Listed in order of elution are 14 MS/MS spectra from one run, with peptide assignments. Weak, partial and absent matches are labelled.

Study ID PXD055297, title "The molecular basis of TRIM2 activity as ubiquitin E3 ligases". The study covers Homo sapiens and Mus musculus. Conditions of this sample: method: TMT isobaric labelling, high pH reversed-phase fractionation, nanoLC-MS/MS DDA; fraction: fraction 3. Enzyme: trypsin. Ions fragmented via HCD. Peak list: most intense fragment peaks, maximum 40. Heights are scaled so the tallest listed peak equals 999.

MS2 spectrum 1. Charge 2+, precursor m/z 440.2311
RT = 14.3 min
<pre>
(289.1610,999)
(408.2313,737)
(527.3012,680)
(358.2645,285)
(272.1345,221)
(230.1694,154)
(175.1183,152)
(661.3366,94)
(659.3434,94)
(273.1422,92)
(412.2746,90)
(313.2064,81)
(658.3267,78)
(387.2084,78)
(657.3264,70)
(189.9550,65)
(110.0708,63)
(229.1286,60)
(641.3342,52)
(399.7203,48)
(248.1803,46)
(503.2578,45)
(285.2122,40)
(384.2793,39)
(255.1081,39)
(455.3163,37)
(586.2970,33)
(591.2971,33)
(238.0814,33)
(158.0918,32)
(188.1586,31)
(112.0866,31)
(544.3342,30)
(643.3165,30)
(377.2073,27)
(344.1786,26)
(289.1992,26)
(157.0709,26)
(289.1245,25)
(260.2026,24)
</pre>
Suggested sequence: none found
Precursor neutral mass: 878.448 Da

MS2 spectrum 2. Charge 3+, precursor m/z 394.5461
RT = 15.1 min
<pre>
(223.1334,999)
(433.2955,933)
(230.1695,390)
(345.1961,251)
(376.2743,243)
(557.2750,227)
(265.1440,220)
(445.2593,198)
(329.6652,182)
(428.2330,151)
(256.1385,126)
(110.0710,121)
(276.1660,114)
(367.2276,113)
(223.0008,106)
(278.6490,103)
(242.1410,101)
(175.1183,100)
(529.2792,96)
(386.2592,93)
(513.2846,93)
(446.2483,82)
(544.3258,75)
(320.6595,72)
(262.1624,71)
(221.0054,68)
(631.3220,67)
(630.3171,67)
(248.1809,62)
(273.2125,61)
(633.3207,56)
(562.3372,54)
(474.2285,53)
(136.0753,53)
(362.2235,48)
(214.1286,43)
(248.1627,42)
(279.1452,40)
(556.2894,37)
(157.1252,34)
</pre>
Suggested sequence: not identified
Precursor neutral mass: 1180.616 Da

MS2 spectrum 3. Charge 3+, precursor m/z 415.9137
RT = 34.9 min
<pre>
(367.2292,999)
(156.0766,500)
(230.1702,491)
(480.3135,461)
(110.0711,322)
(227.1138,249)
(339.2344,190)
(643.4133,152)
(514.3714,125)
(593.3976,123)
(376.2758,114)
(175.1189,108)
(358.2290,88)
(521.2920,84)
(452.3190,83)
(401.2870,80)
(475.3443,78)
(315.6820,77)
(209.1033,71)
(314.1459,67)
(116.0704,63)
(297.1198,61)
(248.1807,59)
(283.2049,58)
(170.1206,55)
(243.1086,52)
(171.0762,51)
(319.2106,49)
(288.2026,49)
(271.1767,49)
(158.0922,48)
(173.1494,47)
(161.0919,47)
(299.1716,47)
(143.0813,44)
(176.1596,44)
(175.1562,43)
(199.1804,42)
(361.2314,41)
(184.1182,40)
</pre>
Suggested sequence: unknown
Precursor neutral mass: 1244.719 Da

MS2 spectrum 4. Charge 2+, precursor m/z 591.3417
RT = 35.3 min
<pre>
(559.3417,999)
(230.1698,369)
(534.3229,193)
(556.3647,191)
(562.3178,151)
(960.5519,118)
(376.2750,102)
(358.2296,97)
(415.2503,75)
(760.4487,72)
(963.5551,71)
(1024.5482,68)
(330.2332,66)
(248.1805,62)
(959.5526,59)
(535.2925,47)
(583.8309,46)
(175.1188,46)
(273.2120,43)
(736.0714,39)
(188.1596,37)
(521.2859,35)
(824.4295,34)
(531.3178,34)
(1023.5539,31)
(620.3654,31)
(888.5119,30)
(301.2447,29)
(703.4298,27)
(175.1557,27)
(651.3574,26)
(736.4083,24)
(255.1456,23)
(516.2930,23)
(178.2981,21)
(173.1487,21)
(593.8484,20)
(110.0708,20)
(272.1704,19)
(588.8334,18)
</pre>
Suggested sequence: unidentified
Precursor neutral mass: 1180.669 Da

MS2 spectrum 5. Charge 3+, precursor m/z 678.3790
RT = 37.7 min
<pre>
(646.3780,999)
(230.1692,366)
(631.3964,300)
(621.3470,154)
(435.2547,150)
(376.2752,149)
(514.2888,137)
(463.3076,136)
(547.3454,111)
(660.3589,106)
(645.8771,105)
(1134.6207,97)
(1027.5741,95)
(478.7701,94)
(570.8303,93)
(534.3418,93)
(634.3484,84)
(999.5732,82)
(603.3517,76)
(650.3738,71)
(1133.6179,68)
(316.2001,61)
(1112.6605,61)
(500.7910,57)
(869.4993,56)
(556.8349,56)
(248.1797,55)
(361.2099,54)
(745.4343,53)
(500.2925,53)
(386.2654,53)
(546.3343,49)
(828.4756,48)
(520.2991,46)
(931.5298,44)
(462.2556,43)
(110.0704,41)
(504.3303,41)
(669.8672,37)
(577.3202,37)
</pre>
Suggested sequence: unassigned
Precursor neutral mass: 2032.115 Da

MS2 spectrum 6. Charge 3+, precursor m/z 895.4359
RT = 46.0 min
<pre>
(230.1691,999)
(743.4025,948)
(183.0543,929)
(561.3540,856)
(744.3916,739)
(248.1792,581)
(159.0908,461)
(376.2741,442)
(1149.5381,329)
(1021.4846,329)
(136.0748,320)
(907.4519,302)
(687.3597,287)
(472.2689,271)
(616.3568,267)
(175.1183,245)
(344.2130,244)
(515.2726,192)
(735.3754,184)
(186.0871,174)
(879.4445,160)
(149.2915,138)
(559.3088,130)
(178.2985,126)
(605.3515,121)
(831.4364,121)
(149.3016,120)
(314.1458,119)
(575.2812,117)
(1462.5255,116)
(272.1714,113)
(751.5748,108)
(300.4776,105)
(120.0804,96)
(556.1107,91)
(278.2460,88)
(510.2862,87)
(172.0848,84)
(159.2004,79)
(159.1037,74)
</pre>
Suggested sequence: none found
Precursor neutral mass: 2683.286 Da

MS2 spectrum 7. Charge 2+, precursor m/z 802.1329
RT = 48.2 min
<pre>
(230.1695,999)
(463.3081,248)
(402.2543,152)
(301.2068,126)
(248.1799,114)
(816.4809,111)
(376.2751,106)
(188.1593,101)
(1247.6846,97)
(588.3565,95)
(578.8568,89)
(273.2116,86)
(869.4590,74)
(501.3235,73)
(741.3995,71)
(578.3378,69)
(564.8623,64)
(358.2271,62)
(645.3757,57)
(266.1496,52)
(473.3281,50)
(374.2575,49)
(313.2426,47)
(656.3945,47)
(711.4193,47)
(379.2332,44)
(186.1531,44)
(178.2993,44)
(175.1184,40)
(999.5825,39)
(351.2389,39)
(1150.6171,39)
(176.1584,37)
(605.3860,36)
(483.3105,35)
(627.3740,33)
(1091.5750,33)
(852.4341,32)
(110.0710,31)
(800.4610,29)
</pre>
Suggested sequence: not identified
Precursor neutral mass: 1602.251 Da
Several fragments fit a peptide of similar m/z: [+229.1629]-ATVSGPGK[+229.1629]PPAIQYDSK[+229.1629] (3+, m/z 801.80): 376.2751 is y1; 402.2543 is b2; 463.3081 is y2; 501.3235 is b3; 578.3378 is y3; 588.3565 is b4; 645.3757 is b5; 741.3995 is y4; 869.4590 is y5; 1247.6846 is y9

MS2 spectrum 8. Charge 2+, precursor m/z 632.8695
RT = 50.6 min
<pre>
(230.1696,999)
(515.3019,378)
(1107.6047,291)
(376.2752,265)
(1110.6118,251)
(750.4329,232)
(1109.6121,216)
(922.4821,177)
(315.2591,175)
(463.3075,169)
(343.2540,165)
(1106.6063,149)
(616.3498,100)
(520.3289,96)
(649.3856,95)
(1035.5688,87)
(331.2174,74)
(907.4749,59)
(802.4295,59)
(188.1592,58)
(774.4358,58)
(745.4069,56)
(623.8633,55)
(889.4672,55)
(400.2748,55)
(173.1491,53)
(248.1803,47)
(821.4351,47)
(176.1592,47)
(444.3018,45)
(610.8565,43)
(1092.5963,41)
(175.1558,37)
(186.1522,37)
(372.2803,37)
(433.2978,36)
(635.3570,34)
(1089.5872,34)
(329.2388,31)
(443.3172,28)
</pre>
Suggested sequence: [+229.1629]-IGDTWSK[+229.1629]
Confidence: probable, 85%
PTMs: a TMT 6/10/11-plex tag on the N-terminus and a TMT 6/10/11-plex tag on K7
Precursor mass error: +1.2 ppm
Matched intensity: 62%
Precursor neutral mass: 1263.724 Da
Fragment assignments: 376.2752 is y1; 463.3075 is y2; 649.3856 is y3; 750.4329 is y4; 922.4821 is y6; 343.2540 is b1; 400.2748 is b2; 515.3019 is b3; 616.3498 is b4; 802.4295 is b5; 889.4672 is b6; 315.2591 is a1; 372.2803 is a2; 774.4358 is a5; 623.8633 is prec-H2O(2+); 230.1696 is cleaved tag

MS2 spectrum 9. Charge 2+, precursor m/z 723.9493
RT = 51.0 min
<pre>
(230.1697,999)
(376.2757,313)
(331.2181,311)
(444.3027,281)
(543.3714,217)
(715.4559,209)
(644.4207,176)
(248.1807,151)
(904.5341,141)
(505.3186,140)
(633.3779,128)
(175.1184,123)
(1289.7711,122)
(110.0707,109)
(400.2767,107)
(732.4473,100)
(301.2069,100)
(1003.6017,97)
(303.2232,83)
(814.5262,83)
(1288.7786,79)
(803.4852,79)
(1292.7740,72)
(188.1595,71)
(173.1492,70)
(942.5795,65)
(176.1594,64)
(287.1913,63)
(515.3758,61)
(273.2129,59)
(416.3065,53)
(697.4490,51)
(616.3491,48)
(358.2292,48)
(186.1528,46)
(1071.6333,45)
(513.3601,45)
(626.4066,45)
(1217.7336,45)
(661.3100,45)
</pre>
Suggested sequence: [+229.1629]-TLGLTVQEK[+229.1629]
Confidence: possible, 50%
Not ruled out: [+229.1629]-TLGLTVEQK[+229.1629] (unlikely, 20%)
Two adjacent residues could be the other way round.
Precursor neutral mass: 1445.884 Da
Fragment assignments, assuming the first: 376.2757 is y1; 505.3186 is y2; 633.3779 is y3; 732.4473 is y4; 1003.6017 is y7; 331.2181 is b1; 444.3027 is b2; 715.4559 is b5; 814.5262 is b6; 942.5795 is b7; 1071.6333 is b8; 616.3491 is y3-NH3; 697.4490 is b5-H2O; 303.2232 is a1; 416.3065 is a2; 230.1697 is cleaved tag

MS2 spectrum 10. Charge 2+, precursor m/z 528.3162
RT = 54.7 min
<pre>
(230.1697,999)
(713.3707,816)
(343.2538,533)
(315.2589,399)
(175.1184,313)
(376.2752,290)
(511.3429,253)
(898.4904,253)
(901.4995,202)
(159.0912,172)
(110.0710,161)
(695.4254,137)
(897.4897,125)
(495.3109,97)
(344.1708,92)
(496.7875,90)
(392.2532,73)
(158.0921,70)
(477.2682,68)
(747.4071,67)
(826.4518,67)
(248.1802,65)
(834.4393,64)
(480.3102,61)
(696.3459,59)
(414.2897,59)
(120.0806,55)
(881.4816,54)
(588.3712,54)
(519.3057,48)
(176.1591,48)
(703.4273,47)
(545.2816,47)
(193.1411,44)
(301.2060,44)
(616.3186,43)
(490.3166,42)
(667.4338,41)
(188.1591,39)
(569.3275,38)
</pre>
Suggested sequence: [+229.1629]-LPAPSWR
Confidence: probable, 85%
PTMs: a TMT 6/10/11-plex tag on the N-terminus
Precursor mass error: +4.9 ppm
Matched intensity: 65%
Precursor neutral mass: 1054.618 Da
Fragment assignments: 175.1184 is y1; 545.2816 is y4; 616.3186 is y5; 713.3707 is y6; 343.2538 is b1; 511.3429 is b3; 695.4254 is b5; 158.0921 is y1-NH3; 344.1708 is y2-NH3; 696.3459 is y6-NH3; 315.2589 is a1; 667.4338 is a5; 519.3057 is prec-H2O(2+); 159.0912 is W immonium; 230.1697 is cleaved tag

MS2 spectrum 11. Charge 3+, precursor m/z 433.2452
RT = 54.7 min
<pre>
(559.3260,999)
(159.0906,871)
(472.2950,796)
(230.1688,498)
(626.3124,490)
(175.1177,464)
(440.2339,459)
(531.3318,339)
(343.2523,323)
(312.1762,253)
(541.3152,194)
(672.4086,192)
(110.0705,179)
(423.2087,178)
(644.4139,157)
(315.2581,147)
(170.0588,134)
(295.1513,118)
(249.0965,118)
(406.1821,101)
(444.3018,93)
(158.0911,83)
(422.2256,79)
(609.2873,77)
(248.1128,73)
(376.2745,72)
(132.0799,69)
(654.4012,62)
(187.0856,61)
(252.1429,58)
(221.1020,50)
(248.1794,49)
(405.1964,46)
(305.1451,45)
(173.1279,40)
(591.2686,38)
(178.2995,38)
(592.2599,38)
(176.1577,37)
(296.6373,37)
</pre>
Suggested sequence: [+229.1629]-LESIWQHR
Confidence: confident, 98%
PTMs: a TMT 6/10/11-plex tag on the N-terminus
Precursor mass error: -0.3 ppm
Matched intensity: 87%
Precursor neutral mass: 1296.714 Da
Fragment assignments: 175.1177 is y1; 312.1762 is y2; 440.2339 is y3; 626.3124 is y4; 343.2523 is b1; 472.2950 is b2; 559.3260 is b3; 672.4086 is b4; 158.0911 is y1-NH3; 295.1513 is y2-NH3; 422.2256 is y3-H2O; 423.2087 is y3-NH3; 609.2873 is y4-NH3; 305.1451 is y4-NH3(2+); 541.3152 is b3-H2O; 654.4012 is b4-H2O; 315.2581 is a1; 444.3018 is a2; 531.3318 is a3; 644.4139 is a4; 110.0705 is H immonium; 159.0906 is W immonium; 230.1688 is cleaved tag

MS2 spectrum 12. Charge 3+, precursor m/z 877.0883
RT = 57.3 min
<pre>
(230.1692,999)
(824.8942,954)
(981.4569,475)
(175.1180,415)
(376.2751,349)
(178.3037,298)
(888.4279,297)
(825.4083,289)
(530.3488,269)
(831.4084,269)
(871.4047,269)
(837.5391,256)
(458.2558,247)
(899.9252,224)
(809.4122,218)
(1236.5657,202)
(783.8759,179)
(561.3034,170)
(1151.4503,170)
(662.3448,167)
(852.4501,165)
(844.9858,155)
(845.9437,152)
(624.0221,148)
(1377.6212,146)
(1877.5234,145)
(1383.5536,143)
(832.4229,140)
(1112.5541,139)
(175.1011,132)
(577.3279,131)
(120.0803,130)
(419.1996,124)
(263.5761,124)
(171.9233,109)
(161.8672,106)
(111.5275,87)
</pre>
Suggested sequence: none found
Precursor neutral mass: 2628.243 Da

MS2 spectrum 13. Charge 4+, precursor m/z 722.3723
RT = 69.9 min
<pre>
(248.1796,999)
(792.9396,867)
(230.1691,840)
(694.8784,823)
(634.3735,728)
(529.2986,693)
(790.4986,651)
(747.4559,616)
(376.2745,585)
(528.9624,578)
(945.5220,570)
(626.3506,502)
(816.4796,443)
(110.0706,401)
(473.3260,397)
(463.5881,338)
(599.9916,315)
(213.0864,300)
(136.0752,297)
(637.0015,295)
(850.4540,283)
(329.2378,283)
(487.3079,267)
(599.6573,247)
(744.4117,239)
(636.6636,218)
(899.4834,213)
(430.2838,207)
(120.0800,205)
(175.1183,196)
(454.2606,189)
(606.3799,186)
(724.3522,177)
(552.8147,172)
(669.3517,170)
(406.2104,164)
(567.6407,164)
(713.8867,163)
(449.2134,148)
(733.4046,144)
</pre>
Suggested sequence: unassigned
Precursor neutral mass: 2885.460 Da

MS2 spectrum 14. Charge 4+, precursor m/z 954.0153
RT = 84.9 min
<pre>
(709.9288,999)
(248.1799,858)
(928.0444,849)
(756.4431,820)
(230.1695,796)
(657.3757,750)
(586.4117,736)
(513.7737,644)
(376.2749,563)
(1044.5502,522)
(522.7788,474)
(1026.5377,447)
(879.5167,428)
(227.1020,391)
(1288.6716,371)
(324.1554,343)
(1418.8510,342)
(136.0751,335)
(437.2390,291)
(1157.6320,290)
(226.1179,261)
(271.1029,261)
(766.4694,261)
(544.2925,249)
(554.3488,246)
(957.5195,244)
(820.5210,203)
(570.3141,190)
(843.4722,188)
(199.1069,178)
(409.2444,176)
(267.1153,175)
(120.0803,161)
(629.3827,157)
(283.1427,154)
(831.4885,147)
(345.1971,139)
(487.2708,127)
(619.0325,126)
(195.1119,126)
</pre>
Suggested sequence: no peptide assigned
Precursor neutral mass: 3812.032 Da